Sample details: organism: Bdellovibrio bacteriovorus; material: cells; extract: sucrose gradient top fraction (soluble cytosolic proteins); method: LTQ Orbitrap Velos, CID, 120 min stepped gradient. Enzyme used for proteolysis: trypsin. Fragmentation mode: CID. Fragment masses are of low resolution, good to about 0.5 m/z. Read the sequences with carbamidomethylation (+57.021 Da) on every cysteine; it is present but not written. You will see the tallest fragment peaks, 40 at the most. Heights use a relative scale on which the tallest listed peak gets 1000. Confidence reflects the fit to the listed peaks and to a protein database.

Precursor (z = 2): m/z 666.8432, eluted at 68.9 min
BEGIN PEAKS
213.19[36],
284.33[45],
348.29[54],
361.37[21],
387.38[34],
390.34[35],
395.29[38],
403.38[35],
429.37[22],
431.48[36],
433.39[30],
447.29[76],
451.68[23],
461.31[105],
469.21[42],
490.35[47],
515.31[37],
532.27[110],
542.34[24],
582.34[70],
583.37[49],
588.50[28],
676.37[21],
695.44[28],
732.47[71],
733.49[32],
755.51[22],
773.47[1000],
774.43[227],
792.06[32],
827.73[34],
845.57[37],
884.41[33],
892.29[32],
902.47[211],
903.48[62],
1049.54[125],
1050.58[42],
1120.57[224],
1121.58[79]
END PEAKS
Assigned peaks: b2 = 213.19; b3 = 284.33; y8^2 = 387.38; a4 = 403.38; y4 = 433.39; a5 = 532.27; b5-H2O = 542.34; y7 = 676.37; y8-H2O = 755.51; y8 = 773.47; y8 isotope = 774.43; y9-H2O = 884.41; y9 = 902.47; y9 isotope = 903.48; y10 = 1049.54; y10 isotope = 1050.58; y11 = 1120.57; y11 isotope = 1121.58
Call: IVAFEPGGEQGTK, 99%
Calculated mass: 1331.6721 Da
Precursor error: -0.2 ppm
Explained intensity: 71%
Cleavages seen: 6 of 12
From protein: Probable chemoreceptor glutamine deamidase CheD (cheD, Q6MJE9)
Position in protein: 126-138
Neutral mass: 1331.672 Da
Order not fixed by the main ion series: I1-V2, G7-E9, Q10-K13